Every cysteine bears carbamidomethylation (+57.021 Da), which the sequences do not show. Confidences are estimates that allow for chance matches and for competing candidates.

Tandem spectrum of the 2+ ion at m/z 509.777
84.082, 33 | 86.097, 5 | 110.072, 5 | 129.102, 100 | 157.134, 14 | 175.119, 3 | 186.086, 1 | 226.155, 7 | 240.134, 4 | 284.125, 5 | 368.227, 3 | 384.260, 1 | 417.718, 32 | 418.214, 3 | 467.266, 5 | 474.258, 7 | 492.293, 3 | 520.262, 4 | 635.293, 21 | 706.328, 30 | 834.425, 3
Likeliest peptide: ALKAN[+0.9840]GCKR (99%)
Mods: deamidation on N5; Molecular formula: C41H75N15O13S; Calculated mass: 1017.5389 Da; Share of listed intensity explained: 53%; Bonds covered: 6 of 8; Observed mass: 1017.539 Da
What each peak is:
84.082, 33 immonium K-NH3 | 86.097, 5 immonium L/I | 110.072, 5 unknown | 129.102, 100 unknown | 157.134, 14 a_2 | 175.119, 3 y_1 | 186.086, 1 unknown | 226.155, 7 unknown | 240.134, 4 unknown | 284.125, 5 unknown | 368.227, 3 unknown | 384.260, 1 b_4 | 417.718, 32 y_7 2+ | 418.214, 3 unknown | 467.266, 5 unknown | 474.258, 7 y_8 2+ | 492.293, 3 unknown | 520.262, 4 y_4 | 635.293, 21 y_5 | 706.328, 30 y_6 | 834.425, 3 y_7

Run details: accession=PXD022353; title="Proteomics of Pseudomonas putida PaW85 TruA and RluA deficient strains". Species of origin: Pseudomonas putida KT2440. Sample conditions: strain: PaW85 (KT2440 isogenic); material: whole cells; genotype: rluA deletion; medium: M9 glucose + casamino acids; time: mid-log phase. The protease used was trypsin. MS used: LTQ Orbitrap XL.